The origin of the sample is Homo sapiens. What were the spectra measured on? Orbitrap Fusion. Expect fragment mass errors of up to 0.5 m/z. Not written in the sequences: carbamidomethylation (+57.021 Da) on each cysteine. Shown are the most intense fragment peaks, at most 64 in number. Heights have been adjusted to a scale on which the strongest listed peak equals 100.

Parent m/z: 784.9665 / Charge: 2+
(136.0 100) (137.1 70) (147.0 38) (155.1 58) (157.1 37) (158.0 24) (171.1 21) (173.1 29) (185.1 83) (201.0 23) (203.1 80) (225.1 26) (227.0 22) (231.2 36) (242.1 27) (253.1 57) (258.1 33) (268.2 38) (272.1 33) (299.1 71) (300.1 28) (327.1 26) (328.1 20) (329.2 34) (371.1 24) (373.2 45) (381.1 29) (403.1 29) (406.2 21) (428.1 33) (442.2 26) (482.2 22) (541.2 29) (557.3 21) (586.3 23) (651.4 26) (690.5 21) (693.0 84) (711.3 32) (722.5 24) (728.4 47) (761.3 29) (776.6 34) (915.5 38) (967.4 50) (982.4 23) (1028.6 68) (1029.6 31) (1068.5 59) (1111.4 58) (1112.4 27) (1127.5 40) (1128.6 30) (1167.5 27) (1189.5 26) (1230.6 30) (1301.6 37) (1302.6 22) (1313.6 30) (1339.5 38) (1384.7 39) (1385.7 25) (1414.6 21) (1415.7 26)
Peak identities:
155.1: y1
157.1: a2
185.1: b2
268.2: y2
442.2: b5
541.2: b6
651.4: b13^2+
693.0: y13^2+
728.4: y14^2+
915.5: y8
1028.6: y9
1029.6: y9 isotope
1127.5: y10
1128.6: y10 isotope
1230.6: b12
1301.6: b13
1302.6: b13 isotope
1313.6: y12
1384.7: y13
1385.7: y13 isotope
1414.6: b14
Candidates: {"IAAGEVIQR[+10.0083]PANAIK[+8.0142]": "99%"}
Modifications: a heavy SILAC label on R9 and a heavy SILAC label on K15
Molecular formula: C56[13C]12H119N15[15N]6O20
Monoisotopic mass: 1567.9165 Da
Precursor mass error: +1.2 ppm
Bond coverage: 9 of 14
Residues the ladder does not order: G4-E5, Q8-N12